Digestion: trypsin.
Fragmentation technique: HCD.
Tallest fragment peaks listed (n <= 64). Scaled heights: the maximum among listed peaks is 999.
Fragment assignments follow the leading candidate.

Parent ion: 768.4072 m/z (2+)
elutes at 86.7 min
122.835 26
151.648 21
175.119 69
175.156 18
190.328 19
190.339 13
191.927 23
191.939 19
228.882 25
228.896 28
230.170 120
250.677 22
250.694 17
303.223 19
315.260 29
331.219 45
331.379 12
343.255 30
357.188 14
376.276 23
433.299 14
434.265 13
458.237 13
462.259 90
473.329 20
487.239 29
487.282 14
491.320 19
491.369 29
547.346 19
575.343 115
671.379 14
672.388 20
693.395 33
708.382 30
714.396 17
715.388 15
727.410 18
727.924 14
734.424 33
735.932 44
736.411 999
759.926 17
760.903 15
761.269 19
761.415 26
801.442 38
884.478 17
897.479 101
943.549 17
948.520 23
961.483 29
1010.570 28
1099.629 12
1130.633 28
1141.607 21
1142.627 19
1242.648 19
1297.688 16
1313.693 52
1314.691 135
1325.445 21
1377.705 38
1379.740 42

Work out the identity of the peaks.
y1: 175.12
y8: 961.48
b1: 331.22
b2: 462.26
b3: 575.34
b4: 672.39
b5: 801.44
y3-NH3: 357.19
y4-NH3: 458.24
y8-CH4SO: 897.48
y9-CH4SO: 1010.57
y10-CH4SO: 1141.61
b6-CH4SO: 884.48
a1: 303.22
a2: 434.27
a3: 547.35
precursor-CH4SO^2: 736.41
whole tag: 230.17

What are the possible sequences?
{"[TMT6plex]-TMLPEM[Oxidation]ITAQR": "99%"}